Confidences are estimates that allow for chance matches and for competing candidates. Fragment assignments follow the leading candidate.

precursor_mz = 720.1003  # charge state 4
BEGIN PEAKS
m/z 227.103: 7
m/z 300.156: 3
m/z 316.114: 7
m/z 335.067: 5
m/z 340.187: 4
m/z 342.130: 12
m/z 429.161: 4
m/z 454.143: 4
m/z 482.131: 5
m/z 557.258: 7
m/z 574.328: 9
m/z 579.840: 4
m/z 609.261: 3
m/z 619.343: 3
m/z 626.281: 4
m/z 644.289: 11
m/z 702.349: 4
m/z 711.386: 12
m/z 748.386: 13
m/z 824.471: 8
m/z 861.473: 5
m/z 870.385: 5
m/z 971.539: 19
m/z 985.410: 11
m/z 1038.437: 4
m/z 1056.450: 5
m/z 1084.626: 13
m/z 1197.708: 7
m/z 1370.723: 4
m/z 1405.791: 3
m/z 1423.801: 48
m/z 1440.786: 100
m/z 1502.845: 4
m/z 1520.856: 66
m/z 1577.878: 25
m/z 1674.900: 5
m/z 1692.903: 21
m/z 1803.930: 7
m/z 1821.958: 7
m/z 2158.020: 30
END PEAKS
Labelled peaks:
  574.33 y6
  711.39 y7
  824.47 y8
  971.54 y9
  1084.63 y10
  1197.71 y11
  1423.80 y13
  1520.86 y14
  1577.88 y15
  1692.90 y16
  1821.96 y17
  300.16 b3
  557.26 b5
  644.29 b6
  870.39 b8
  985.41 b9
  1056.45 b10
  1405.79 y13-H2O
  1502.85 y14-H2O
  1674.90 y16-H2O
  1803.93 y17-H2O
  626.28 b6-H2O
  1038.44 b10-H2O
  227.10 PE internal
  316.11 GEE internal
  340.19 PEL internal
  342.13 PED internal
  429.16 SPED internal
Sequence: IGEEQSPEDAEDGPPELLFIHGGHTAK[Label:2H(4)], 99%
Modifications: a SILAC label on K27 | Chemical formula: C125H185[2H]4N33O45 | Monoisotopic mass: 2876.3766 Da | Matched intensity: 65% | Cleavages seen: 16 of 26 | Protein: Histone-binding protein RBBP4 (RBBP4, Q09028) | Residues: 350-376 | Stretches of unproven order: I1-E3, E4-Q5, P7-E8, P15-E16, G22-K27

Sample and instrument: The sample under study is from Homo sapiens. Proteins were cut into peptides with trypsin. Instrument for these spectra: Q Exactive HF-X. Processing: isotope clusters collapsed and converted to charge 1; other peaks left as measured.